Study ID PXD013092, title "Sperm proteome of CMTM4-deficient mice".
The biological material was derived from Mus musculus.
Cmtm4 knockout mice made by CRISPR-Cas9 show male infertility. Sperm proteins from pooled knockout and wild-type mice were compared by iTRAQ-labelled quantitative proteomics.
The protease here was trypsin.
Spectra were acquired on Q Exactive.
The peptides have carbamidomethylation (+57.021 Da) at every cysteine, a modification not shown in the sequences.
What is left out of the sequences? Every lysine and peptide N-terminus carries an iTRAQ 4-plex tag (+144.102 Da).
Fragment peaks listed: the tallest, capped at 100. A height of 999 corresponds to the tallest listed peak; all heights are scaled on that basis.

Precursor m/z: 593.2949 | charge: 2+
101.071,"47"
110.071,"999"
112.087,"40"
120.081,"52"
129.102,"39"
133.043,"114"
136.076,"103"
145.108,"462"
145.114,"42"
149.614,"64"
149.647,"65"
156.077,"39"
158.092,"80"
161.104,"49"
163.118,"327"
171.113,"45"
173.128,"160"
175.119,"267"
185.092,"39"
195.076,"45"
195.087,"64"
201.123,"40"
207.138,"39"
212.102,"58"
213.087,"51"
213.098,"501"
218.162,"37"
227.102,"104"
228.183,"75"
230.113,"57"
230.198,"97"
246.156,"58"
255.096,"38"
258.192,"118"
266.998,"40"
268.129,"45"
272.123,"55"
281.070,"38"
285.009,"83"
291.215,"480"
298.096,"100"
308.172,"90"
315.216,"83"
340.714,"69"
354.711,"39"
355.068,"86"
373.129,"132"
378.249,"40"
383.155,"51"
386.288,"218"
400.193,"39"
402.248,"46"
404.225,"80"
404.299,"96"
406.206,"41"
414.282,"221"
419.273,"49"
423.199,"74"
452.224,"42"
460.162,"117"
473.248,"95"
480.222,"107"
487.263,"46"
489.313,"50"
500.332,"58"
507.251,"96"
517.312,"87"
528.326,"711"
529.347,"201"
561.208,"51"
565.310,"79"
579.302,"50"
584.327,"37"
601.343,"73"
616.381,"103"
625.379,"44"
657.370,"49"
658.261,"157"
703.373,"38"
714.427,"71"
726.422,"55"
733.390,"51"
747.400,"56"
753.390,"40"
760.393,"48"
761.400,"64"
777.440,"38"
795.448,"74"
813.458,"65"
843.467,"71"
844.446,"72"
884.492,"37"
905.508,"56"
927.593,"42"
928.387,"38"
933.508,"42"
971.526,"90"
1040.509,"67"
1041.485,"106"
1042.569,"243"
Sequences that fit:
1. LGVNPTSCHG [99%]
Precursor mass error: +1.9 ppm | Source protein: L-lactate dehydrogenase C chain (Ldhc, P00342) | Location: 178-187 | Measured neutral mass: 1184.575 Da | Termini: one end was not made by the enzyme
Fragment ions:
213.098,y2
373.129,y3
460.162,y4
561.208,y5
658.261,y6
928.387,y9
258.192,b1
315.216,b2
414.282,b3
528.326,b4
625.379,b5
726.422,b6
813.458,b7
195.087,y2-H2O
795.448,b7-H2O
230.198,a1
386.288,a3
500.332,a4
110.071,H immonium
133.043,C(cam) immonium
145.108,intact tag